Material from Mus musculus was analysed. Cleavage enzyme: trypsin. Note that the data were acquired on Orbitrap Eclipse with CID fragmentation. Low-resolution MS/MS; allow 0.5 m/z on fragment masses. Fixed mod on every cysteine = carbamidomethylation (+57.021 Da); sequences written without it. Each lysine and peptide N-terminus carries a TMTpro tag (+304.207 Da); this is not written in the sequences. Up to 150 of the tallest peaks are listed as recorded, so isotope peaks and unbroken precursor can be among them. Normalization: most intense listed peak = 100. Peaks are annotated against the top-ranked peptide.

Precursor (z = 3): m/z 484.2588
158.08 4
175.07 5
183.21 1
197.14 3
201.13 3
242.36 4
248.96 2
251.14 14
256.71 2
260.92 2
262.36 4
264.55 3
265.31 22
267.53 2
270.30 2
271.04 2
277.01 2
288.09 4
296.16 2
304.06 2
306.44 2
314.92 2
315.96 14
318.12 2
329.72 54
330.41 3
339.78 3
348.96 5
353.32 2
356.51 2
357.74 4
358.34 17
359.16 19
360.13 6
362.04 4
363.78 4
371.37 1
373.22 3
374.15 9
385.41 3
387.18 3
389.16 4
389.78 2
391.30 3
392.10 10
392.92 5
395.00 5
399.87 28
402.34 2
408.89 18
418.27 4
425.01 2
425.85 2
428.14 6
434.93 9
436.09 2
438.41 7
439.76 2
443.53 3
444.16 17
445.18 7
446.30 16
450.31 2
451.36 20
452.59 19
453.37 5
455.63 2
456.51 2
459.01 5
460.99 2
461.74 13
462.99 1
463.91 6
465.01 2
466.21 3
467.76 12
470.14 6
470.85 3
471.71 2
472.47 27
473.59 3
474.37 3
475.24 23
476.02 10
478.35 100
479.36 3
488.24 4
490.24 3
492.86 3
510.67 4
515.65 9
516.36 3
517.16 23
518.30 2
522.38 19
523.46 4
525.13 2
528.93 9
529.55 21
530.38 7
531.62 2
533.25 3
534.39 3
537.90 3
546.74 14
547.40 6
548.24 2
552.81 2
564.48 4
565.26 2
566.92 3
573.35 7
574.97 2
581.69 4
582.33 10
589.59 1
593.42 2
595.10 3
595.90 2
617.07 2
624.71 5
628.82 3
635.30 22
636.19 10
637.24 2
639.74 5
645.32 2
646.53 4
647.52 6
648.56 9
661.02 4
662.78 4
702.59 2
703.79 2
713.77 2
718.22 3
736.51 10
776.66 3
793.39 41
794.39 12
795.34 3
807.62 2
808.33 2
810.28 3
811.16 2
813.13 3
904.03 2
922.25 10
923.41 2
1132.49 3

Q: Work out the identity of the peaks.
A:
y1 +R: 175.07
y2 +I: 288.09
y3 +A: 359.16
y4 +E: 488.24
y5 +F: 635.30
y6 +T: 736.51
y7 +G: 793.39
y8 +E: 922.25
y8++: 461.74
b1 +S: 392.10
b2++ +H: 265.31
b3++ +E: 329.72
b4++ +G: 358.34
b5++ +T: 408.89
b7++ +FE: 546.74
b8++ +A: 582.33
b5-H2O++: 399.87
p-H2O+++: 478.35
y3 isotope: 360.13
y5 isotope: 636.19
y7 isotope: 794.39
y8 isotope: 923.41

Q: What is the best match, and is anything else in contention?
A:
  SHEGTFEAIR (0.99)

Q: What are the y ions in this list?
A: y1, y2, y3, y4, y5, y6, y7 and y8.

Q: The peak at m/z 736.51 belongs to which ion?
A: The ion y6 accounts for m/z 736.51: the last 6 residues (TFEAIR), charge 1+.